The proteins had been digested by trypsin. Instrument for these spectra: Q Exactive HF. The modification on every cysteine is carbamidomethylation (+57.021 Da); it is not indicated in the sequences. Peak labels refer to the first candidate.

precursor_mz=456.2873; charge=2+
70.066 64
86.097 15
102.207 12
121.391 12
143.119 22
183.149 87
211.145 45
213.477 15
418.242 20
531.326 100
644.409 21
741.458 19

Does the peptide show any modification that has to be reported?
No modifications to list.

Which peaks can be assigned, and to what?
y4 418.242, y5 531.326, y6 644.409, y7 741.458, a2 143.119, internal PI-CO 183.149, internal PI 211.145, imm P 70.066, imm L/I 86.097

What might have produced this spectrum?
{"AVPILSVGR": "99%"}